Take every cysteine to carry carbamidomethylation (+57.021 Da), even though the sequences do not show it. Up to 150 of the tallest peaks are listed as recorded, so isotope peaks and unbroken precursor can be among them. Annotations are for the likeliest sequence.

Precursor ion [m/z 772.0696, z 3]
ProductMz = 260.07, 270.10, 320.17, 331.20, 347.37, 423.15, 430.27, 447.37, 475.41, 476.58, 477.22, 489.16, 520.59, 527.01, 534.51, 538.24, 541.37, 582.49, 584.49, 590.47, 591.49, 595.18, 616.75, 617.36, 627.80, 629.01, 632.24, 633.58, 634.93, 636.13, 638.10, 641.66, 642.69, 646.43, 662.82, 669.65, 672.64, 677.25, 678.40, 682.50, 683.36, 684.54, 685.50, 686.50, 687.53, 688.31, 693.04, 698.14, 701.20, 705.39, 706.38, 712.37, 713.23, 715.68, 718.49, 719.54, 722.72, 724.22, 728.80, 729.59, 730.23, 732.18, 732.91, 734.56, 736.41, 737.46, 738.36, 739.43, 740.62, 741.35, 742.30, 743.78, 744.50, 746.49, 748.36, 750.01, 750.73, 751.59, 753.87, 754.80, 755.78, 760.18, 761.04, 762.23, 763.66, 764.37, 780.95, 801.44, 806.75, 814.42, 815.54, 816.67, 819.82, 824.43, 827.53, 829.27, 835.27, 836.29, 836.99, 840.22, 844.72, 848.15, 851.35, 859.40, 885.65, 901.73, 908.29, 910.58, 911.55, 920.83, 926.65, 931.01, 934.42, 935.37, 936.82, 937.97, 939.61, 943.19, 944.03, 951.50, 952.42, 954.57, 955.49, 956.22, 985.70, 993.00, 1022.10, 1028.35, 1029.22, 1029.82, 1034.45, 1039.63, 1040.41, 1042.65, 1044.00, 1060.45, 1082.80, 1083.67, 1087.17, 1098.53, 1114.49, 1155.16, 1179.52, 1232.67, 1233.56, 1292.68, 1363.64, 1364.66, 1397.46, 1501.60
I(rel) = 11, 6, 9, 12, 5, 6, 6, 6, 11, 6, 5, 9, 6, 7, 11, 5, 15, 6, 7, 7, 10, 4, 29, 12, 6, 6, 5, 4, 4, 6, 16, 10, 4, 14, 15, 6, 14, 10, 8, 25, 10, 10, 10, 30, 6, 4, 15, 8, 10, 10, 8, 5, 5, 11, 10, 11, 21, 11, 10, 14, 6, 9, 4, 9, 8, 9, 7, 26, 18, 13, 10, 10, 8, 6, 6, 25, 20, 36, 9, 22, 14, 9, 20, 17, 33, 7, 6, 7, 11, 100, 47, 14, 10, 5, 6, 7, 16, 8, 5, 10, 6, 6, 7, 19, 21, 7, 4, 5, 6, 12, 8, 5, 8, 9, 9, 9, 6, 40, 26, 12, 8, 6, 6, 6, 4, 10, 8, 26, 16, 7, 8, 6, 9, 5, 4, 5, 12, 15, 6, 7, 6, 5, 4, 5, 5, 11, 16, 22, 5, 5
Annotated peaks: 814.42 -> y7, 815.54 -> y7+i, 943.19 -> y17^2, 616.75 -> y11^2, 1028.35 -> y19^2, 682.50 -> b13^2, 885.65 -> y16^2, 750.73 -> b14^2, 835.27 -> y15^2, 1363.64 -> b13, 646.43 -> b6, 951.50 -> y8, 331.20 -> b3, 920.83 -> b17^2, 260.07 -> b2, 1292.68 -> b12, 475.41 -> y4, 840.22 -> b8, 993.00 -> y18^2, 935.37 -> b9-18, 952.42 -> y8+i, 430.27 -> b4, 956.22 -> b18^2, 1232.67 -> y11, 1233.56 -> y11+i, 1179.52 -> b11
Call: MQAVDTHGIEPLAHPLEATQR, 0.99
Chemical formula: C99H160N30O32S
Theoretical neutral mass: 2313.1536 Da
Precursor error: +14.4 ppm
Bond coverage: 13 of 20
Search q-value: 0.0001
Precursor neutral mass: 2313.187 Da
Residues whose order the peaks leave open: M1-Q2, H7-G8, I9-E10, P15-E17, T19-R21

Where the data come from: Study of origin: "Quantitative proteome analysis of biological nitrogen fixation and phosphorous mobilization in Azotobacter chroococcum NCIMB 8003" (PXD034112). Cells washed in phosphate buffer, sonicated, proteins precipitated with 2D Clean-Up kit, resuspended in urea buffer; label-free LC-MS/MS on Orbitrap Fusion. Sample conditions: organism: Azotobacter chroococcum; strain: NCIMB 8003; material: cells. Digestion protease: trypsin. MS instrument: Orbitrap Fusion | fragmentation: CID. Fragments were measured at unit resolution, so match them within 0.5 m/z.